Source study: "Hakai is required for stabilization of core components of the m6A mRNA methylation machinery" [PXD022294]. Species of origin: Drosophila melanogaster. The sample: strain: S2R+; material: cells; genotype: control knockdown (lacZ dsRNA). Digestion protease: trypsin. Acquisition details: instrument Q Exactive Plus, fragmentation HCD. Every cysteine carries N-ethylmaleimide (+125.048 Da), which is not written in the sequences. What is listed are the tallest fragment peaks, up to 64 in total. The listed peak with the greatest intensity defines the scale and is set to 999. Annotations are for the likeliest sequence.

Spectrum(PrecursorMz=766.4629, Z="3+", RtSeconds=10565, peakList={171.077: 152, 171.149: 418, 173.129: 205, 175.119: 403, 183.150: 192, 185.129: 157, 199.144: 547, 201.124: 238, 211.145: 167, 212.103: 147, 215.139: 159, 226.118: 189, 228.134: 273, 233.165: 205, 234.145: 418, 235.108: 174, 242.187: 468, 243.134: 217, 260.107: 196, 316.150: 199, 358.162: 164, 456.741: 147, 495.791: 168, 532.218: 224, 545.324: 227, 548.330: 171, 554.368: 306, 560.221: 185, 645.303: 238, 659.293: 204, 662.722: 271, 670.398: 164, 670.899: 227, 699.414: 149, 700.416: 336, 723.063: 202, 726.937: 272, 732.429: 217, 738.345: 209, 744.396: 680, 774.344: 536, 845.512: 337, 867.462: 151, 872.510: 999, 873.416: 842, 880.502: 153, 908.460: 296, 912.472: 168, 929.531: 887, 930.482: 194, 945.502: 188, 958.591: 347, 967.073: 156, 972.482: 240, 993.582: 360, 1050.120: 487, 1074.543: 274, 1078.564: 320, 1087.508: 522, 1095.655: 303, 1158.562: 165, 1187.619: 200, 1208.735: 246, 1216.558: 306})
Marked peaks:
- a2, 171.149
- b2, 199.144
- y2, 234.145
- b9^2, 495.791
- b10^2, 545.324
- y10^2, 548.330
- b5, 554.368
- y18^3, 662.722
- b12^2, 670.398
- b12^2 iso1, 670.899
- y19^3, 700.416
- b13^2, 726.937
- y7, 732.429
- y8, 845.512
- y16^2, 872.510
- y17^2, 929.531
- y9, 958.591
- b18-H2O^2, 967.073
- y18^2, 993.582
- y19^2, 1050.120
- y10, 1095.655
- y11, 1208.735
First choice: VVLKNPTTHVLHLIANLSISK 0.99
Mods: none
Calculated mass: 2296.3631 Da
Mass error: +1.6 ppm
Cleavages seen: 11 of 20
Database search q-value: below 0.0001